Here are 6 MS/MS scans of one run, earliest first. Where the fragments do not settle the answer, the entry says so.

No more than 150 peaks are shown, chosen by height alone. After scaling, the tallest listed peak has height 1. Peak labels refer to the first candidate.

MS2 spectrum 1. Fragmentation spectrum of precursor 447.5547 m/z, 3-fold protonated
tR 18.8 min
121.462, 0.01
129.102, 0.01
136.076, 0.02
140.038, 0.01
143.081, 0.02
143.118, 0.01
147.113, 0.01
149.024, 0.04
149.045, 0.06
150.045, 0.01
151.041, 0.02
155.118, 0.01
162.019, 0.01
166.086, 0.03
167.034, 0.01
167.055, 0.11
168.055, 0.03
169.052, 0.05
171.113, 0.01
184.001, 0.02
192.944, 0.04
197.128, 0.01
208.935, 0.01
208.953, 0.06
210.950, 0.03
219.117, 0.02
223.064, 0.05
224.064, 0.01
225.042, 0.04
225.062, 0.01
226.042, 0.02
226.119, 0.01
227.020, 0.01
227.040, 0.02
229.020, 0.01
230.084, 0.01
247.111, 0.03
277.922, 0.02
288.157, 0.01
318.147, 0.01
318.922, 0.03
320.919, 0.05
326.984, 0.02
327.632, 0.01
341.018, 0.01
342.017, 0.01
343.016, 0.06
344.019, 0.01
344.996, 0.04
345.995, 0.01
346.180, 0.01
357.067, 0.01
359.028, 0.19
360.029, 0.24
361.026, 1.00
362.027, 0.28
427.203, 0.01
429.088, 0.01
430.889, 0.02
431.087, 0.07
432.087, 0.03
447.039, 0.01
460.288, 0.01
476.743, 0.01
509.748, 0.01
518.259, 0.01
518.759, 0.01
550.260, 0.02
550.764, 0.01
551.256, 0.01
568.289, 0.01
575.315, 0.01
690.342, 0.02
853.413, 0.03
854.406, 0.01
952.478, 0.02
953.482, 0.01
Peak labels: 129.102: y1-H2O | 136.076: immonium Y | 143.081: b2 | 147.113: y1 | 288.157: y5++ | 427.203: y7++ | 460.288: y4 | 476.743: y8++ | 518.259: y9-CH4SO++ | 518.759: y9-CH4SO++ isotope | 550.260: y9++ | 550.764: y9++ isotope | 575.315: y5 | 690.342: y6 | 853.413: y7 | 952.478: y8 | 953.482: y8 isotope
Peptide call: AAVM[Oxidation]VYDDANKK [good]
Calculated mass: 1339.6442 Da; Cleavages seen: 8 of 11; Protein's organism: Homo sapiens

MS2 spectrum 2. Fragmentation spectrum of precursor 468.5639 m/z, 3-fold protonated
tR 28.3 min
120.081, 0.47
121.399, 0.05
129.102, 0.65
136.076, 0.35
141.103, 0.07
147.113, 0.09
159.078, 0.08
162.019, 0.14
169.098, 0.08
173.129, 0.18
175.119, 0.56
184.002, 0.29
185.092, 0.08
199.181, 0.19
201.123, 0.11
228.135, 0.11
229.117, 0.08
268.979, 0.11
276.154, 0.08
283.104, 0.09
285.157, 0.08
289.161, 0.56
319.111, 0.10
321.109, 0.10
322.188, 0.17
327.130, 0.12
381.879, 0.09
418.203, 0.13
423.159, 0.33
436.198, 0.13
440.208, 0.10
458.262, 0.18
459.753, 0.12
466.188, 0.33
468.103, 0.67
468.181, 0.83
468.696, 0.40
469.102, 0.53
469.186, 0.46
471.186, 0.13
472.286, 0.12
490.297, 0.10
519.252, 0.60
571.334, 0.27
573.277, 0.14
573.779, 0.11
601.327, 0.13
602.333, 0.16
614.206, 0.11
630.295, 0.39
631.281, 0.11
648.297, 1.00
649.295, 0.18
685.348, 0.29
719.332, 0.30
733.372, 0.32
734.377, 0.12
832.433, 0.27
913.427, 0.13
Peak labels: 159.078: b2 | 173.129: int(SL-CO) | 175.119: y1 | 201.123: int(SL) | 228.135: int(NL) | 285.157: int(GNL) | 289.161: y2 | 418.203: y3 | 440.208: b5-H2O | 519.252: y4 | 630.295: y5-H2O | 648.297: y5 | 649.295: y5 isotope | 685.348: b7 | 719.332: y6
Peptide call: ASLEGNLAETENR [firm]
Calculated mass: 1402.6688 Da; Cleavages seen: 7 of 12; Protein's organism: Homo sapiens

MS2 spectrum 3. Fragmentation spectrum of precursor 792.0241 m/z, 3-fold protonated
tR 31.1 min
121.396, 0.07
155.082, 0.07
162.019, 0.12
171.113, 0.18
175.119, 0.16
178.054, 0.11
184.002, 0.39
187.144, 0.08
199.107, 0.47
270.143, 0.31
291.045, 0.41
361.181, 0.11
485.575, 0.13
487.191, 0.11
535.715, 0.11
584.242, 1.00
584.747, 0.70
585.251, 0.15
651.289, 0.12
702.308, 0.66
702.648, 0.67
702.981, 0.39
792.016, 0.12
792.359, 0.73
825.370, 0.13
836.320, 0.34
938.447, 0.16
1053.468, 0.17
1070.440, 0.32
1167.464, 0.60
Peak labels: 155.082: int(PG) | 171.113: a2 | 175.119: y1 | 199.107: b2 | 270.143: b3 | 361.181: y3 | 487.191: y8++ | 535.715: y9++ | 584.242: y10++ | 584.747: y10++ isotope | 585.251: y10++ 2nd isotope | 702.308: y19+++ | 702.648: y19+++ isotope | 702.981: y19+++ 2nd isotope | 836.320: y7 | 1070.440: y9 | 1167.464: y10
Peptide call: TPAPGPSEDLELPPHGC[Carbamidomethyl]EEADR [good]
Calculated mass: 2373.0543 Da; Cleavages seen: 8 of 21; Protein's organism: Homo sapiens

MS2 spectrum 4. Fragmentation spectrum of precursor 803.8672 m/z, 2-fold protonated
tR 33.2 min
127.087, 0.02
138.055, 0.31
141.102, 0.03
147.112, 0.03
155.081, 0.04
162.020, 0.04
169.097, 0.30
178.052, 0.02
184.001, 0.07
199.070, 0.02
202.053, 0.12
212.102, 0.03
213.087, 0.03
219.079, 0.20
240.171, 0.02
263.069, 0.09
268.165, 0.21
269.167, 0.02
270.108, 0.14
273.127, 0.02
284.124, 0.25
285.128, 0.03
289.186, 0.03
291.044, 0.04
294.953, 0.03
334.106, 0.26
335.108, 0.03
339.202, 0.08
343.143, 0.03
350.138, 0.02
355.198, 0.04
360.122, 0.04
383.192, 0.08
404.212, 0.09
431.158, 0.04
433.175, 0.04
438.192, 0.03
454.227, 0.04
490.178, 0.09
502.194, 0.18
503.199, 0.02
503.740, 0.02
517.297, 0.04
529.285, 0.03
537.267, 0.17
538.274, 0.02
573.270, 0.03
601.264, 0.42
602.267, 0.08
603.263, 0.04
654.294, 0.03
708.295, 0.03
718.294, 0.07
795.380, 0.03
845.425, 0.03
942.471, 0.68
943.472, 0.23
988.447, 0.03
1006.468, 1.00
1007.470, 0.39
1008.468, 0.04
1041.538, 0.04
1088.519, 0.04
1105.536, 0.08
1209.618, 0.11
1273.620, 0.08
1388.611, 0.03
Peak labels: 141.102: int(PA-CO) | 147.112: y1 | 155.081: b2-CH4SO | 169.097: int(PA) | 212.102: int(PN) | 213.087: int(DP) | 219.079: b2 | 263.069: int(M[Oxidation]D) | 268.165: int(PAV) | 269.167: int(PAV) isotope | 270.108: b3-CH4SO | 284.124: int(DPA) | 285.128: int(DPA) isotope | 289.186: y3 | 334.106: b3 | 335.108: b3 isotope | 360.122: int(M[Oxidation]DP) | 383.192: int(DPAV) | 404.212: y4 | 431.158: b4 | 490.178: int(PNM[Oxidation]M) | 502.194: b5 | 503.199: b5 isotope | 503.740: y9++ | 517.297: y5 | 537.267: b6-CH4SO | 538.274: b6-CH4SO isotope | 573.270: a6 | 601.264: b6 | 602.267: b6 isotope | 603.263: int(PNM[Oxidation]MI) | 942.471: y9-CH4SO | 943.472: y9-CH4SO isotope | 988.447: y9-H2O | 1006.468: y9 | 1007.470: y9 isotope | 1008.468: y9 2nd isotope | 1041.538: y10-CH4SO | 1105.536: y10 | 1273.620: y12
Peptide call: AM[Oxidation]DPAVPNM[Oxidation]MIDAAK [tentative] / AM[Oxidation]DPAVPNMM[Oxidation]IDAAK [tentative]
Too few site-determining ions to place the modification firmly.
Protein's organism: Homo sapiens

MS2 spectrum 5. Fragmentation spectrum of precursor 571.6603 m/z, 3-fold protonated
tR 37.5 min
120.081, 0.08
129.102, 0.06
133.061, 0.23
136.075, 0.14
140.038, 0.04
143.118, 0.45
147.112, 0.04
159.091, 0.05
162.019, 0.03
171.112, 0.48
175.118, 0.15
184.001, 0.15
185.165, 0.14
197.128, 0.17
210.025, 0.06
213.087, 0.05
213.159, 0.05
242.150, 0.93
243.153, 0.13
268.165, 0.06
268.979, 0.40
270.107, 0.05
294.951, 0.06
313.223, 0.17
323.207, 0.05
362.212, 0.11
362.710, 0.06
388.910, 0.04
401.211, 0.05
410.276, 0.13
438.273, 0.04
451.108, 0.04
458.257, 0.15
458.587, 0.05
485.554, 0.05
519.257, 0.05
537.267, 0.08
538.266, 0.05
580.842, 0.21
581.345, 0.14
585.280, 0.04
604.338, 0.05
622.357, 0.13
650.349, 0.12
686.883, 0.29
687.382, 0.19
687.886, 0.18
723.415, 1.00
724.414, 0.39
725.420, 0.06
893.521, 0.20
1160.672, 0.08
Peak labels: 143.118: a2 | 171.112: b2 | 175.118: y1 | 197.128: int(VP) | 213.087: int(PD) | 242.150: b3 | 243.153: b3 isotope | 268.165: int(AVP) | 270.107: int(PDG) | 323.207: b4-H2O | 362.212: y6++ | 401.211: y3 | 410.276: a5 | 438.273: b5 | 537.267: int(PDGPLG) | 538.266: int(PDGPLG) isotope | 580.842: y11++ | 581.345: y11++ isotope | 686.883: y13++ | 687.382: y13++ isotope | 687.886: y13++ 2nd isotope | 723.415: y6 | 724.414: y6 isotope | 725.420: y6 2nd isotope | 893.521: y8 | 1160.672: y11
Peptide call: GLAVPDGPLGLPPKPER [firm]
Calculated mass: 1711.9621 Da; Cleavages seen: 9 of 16; Protein's organism: Homo sapiens

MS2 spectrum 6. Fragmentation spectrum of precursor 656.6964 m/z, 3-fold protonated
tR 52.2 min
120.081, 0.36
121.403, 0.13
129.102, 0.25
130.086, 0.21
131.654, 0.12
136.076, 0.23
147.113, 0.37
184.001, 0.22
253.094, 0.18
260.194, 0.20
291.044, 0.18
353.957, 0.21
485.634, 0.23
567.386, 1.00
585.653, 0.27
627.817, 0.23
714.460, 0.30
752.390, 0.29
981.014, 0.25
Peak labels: 120.081: immonium F | 129.102: y1-H2O | 130.086: y1-NH3 | 136.076: immonium Y | 147.113: y1 | 253.094: int(HD) | 260.194: y2 | 567.386: y5 | 627.817: b10++ | 714.460: y6
Peptide call: LTHDYINLFHFPPLIK [good]
Calculated mass: 1967.0669 Da; Cleavages seen: 4 of 15; Protein's organism: Homo sapiens

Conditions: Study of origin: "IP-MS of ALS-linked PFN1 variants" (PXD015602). The biological source of the sample is Homo sapiens. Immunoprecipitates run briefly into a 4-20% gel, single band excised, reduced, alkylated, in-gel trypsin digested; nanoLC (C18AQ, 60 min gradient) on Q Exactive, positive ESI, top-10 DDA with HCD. Proteins were digested with trypsin. Instrument: Q Exactive (fragmentation by HCD).